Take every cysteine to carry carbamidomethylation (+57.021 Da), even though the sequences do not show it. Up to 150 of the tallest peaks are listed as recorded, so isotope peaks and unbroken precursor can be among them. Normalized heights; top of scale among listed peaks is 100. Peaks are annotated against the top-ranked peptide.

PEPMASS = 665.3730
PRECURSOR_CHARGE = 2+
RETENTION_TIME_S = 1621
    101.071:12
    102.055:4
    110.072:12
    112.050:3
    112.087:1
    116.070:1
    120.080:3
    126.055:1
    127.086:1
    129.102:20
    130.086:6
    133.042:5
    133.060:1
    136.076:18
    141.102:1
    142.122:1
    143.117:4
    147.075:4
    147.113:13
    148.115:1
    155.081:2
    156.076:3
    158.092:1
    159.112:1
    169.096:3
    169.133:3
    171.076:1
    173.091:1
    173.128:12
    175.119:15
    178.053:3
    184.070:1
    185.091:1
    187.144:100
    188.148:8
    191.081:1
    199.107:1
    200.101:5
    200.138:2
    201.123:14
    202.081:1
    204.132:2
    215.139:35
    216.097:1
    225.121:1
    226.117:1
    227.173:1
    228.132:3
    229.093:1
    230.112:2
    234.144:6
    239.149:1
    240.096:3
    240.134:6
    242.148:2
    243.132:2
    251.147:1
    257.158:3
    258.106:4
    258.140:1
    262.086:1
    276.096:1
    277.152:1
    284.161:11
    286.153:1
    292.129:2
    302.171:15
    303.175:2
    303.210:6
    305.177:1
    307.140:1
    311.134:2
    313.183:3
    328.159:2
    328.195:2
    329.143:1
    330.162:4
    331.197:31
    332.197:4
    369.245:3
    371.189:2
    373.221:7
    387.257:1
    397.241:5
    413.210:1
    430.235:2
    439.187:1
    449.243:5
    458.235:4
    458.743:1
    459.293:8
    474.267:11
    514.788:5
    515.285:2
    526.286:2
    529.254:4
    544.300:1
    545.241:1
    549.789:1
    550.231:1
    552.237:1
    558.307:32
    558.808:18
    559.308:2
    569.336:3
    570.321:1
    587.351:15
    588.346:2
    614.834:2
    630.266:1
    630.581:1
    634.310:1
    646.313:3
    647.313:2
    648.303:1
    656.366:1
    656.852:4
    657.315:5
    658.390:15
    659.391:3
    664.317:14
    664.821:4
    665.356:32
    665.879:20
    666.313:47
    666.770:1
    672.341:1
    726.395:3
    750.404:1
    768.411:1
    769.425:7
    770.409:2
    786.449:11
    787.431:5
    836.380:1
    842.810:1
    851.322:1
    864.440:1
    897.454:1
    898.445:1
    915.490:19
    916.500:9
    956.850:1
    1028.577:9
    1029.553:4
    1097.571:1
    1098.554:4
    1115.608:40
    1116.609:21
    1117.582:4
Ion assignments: 147.113 y1, 234.144 y2, 331.197 y3, 459.293 y4, 587.351 y5, 658.390 y6, 786.449 y7, 915.490 y8, 1028.577 y9, 514.788 y9²⁺, 1115.608 y10, 558.307 y10²⁺, 215.139 b2, 302.171 b3, 544.300 b5, 129.102 y1-H2O, 130.086 y1-NH3, 313.183 y3-H2O, 569.336 y5-H2O, 570.321 y5-NH3, 769.425 y7-NH3, 449.243 y8-H2O²⁺, 549.789 y10-NH3²⁺, 284.161 b3-H2O, 397.241 b4-H2O, 526.286 b5-H2O, 187.144 a2, 656.366 p-H2O²⁺, 173.128 internal IS-CO, 185.091 internal PS, 200.101 internal QA, 201.123 internal IS, 225.121 internal LE-H2O, 243.132 internal LE, 311.134 internal EQA-H2O, 328.159 internal QAQ, 328.195 internal AQK, 329.143 internal EQA, 101.071 imm. Q, 102.055 imm. E, 148.115 y1 isotope, 188.148 a2 isotope, 303.175 b3 isotope, 515.285 y9²⁺ isotope, 558.808 y10²⁺ isotope, 559.308 y10²⁺ 2nd isotope, 659.391 y6 isotope, 916.500 y8 isotope, 1116.609 y10 isotope
Call: TISLEQAQKPSK
Est. probability: 0.99
Alternative assignments: none close
Modified residues: none
Molecular formula: C57H100N16O20
Calculated mass: 1328.7300 Da
Mass error: +1.1 ppm
Explained intensity: 59%
Bonds covered: 10 of 11
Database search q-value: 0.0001
Species: Giardia intestinalis

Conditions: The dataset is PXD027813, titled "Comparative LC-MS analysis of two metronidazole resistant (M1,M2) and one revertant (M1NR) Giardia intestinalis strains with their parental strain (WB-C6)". Biological source: Giardia lamblia ATCC 50803. The digest was prepared with trypsin. Data were collected with HCD fragmentation on Q Exactive Plus.